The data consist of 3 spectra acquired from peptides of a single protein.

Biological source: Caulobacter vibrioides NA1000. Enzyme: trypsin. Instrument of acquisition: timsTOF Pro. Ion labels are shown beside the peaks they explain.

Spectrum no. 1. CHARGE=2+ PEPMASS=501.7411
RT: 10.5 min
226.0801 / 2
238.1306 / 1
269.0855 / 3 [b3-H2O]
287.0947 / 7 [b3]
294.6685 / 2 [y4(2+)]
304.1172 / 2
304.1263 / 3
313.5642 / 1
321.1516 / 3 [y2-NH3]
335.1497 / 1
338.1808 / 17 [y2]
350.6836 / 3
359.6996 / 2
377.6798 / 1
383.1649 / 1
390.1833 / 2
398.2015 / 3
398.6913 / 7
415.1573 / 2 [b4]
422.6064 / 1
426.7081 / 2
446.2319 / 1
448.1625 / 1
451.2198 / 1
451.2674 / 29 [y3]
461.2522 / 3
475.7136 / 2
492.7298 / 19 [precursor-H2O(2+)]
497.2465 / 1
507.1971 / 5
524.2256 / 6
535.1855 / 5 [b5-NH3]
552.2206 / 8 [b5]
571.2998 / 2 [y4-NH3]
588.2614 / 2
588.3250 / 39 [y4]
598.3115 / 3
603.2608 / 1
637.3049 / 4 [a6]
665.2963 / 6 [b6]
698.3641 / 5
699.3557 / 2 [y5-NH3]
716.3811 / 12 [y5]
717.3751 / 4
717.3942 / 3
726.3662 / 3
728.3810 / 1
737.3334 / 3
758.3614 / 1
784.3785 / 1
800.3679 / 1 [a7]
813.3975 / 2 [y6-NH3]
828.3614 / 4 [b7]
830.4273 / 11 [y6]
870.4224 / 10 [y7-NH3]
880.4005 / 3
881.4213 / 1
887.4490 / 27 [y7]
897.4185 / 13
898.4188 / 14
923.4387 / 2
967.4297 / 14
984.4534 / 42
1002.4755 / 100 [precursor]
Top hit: DGNQHLYR
Probability correct: 0.99
Close rivals: n/a

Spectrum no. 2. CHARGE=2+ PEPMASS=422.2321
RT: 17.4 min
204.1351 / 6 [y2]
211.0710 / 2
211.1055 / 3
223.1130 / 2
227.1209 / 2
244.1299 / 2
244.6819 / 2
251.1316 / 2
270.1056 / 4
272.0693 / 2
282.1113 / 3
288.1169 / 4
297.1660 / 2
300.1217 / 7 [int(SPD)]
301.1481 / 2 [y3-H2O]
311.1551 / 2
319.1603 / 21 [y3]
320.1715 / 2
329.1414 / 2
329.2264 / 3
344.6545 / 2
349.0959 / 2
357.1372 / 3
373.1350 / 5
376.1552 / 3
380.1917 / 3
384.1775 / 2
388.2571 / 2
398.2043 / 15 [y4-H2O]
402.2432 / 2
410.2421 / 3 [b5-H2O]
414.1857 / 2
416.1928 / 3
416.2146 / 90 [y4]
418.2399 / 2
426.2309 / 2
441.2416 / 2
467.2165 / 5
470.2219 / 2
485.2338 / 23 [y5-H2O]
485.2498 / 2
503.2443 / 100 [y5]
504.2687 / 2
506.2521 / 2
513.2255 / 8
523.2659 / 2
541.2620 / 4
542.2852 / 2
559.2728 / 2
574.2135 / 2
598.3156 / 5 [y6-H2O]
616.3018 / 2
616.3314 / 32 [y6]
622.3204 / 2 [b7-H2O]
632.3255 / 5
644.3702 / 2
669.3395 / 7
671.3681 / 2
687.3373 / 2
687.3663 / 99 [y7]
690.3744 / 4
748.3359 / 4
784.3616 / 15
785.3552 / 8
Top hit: GVALSPDGK
Probability correct: 0.99
Close rivals: n/a

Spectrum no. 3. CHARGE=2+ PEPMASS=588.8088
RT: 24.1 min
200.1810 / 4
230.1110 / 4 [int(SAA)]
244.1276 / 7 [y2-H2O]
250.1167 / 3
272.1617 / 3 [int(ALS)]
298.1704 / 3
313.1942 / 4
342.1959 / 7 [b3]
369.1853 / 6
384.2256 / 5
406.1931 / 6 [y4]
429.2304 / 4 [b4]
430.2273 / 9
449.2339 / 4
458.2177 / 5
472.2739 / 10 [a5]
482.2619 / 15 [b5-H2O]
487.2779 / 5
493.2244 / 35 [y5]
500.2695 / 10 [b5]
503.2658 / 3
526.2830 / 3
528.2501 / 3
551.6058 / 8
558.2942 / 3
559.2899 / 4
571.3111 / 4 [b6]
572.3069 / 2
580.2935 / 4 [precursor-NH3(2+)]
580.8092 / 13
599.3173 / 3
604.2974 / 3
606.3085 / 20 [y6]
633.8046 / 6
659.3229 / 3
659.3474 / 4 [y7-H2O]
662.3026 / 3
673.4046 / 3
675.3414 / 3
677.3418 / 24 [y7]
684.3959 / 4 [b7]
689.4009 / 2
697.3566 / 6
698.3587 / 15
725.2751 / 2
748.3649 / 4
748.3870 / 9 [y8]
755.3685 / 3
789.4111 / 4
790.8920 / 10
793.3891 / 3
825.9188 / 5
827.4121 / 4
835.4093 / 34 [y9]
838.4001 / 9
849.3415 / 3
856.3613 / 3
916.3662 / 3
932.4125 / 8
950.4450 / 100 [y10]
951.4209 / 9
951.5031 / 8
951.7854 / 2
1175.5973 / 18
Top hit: LIDSAALSSGDK
Probability correct: 0.99
Close rivals: n/a

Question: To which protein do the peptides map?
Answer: Xaa-pro dipeptidyl-peptidase (CCNA_02237, A0A0H3CBJ5).

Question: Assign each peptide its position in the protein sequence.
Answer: GVALSPDGK (42-50), LIDSAALSSGDK (80-91), DGNQHLYR (354-361).

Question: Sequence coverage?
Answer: 29 of 738 amino acid residues (4%).